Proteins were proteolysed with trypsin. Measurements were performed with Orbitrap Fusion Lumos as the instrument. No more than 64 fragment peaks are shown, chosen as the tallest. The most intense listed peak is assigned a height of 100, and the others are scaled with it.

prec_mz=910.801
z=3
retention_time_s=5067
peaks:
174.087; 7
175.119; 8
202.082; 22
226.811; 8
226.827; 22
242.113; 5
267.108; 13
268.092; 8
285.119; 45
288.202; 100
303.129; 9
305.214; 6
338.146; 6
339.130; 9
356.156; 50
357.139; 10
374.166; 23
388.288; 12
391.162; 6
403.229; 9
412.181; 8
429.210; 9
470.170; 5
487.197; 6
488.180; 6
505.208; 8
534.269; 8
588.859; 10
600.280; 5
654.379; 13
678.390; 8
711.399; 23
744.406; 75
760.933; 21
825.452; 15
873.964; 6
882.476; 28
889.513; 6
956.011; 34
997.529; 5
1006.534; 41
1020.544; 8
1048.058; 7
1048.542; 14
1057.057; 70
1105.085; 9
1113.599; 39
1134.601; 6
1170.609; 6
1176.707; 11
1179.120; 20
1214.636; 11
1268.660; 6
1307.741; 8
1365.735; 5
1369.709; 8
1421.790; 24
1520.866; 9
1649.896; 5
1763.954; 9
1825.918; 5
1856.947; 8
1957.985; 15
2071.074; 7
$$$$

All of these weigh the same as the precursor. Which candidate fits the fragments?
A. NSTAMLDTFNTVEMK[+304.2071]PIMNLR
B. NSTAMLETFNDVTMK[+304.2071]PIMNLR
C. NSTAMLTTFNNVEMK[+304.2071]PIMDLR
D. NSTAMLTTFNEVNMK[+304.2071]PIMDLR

D, NSTAMLTTFNEVNMK[+304.2071]PIMDLR. How many b and y ions match? 10 for A, 10 for B, 23 for C and 27 for D.

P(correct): 0.99
Annotation:
mz,ion
175.119,y1
288.202,y2
403.229,y3
534.269,y4
744.406,y6
1176.707,y7
588.859,y7 2+
1307.741,y8
654.379,y8 2+
1421.790,y9
711.399,y9 2+
1520.866,y10
760.933,y10 2+
1649.896,y11
825.452,y11 2+
1763.954,y12
882.476,y12 2+
956.011,y13 2+
1006.534,y14 2+
1057.057,y15 2+
1113.599,y16 2+
1179.120,y17 2+
1214.636,y18 2+
202.082,b2
303.129,b3
374.166,b4
505.208,b5
873.964,y12-NH3 2+
997.529,y14-H2O 2+
1048.058,y15-H2O 2+
1048.542,y15-NH3 2+
1105.085,y16-NH3 2+
1170.609,y17-NH3 2+
285.119,b3-H2O
356.156,b4-H2O
357.139,b4-NH3
487.197,b5-H2O
488.180,b5-NH3
600.280,b6-H2O
174.087,a2
391.162,internal FNE
678.390,internal NMK[+304.2071]
305.214,tag ion